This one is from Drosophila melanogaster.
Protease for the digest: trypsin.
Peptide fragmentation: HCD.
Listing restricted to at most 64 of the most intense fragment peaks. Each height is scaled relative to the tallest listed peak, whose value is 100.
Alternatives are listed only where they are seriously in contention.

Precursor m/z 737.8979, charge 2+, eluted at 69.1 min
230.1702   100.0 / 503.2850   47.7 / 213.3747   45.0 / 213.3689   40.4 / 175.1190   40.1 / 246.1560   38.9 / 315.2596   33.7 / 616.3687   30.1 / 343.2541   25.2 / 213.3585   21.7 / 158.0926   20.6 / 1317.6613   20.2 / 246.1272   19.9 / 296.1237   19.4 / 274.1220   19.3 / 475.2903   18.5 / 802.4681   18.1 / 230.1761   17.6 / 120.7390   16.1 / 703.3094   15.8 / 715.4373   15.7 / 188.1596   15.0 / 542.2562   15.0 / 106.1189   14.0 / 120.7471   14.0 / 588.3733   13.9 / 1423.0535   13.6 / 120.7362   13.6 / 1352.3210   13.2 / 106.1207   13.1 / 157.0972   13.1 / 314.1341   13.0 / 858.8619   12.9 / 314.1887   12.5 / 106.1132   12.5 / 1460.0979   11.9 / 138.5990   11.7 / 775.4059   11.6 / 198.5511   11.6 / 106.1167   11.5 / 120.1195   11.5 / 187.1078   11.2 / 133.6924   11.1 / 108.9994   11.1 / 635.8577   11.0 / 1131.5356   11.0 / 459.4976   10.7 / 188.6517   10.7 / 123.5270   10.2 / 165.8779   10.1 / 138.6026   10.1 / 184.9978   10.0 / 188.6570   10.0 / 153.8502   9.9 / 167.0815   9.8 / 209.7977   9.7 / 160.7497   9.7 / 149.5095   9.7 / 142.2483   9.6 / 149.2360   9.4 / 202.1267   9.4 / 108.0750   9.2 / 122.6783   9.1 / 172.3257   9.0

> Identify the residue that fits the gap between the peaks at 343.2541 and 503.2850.
The difference is 160.0309, which corresponds to cysteine (C) with carbamidomethylation, residue mass 160.0306.

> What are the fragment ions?
175.1190 y1, 246.1560 y2, 343.2541 b1, 503.2850 b2, 616.3687 b3, 715.4373 b4, 802.4681 b5, 158.0926 y1-NH3, 542.2562 y5-NH3, 315.2596 a1, 475.2903 a2, 588.3733 a3, 296.1237 internal-PSE-H2O, 314.1341 internal-PSE, 230.1702 tag ion

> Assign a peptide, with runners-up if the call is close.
{"(+229.16)-LC(+57.02)IVSNPSEAR": "very high, 99%"}

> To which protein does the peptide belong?
RE27227p (CstF64, Q86NL1), residues 148 to 158.

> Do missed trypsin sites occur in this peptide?
Missed sites: 0.

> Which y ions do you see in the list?
y1 and y2.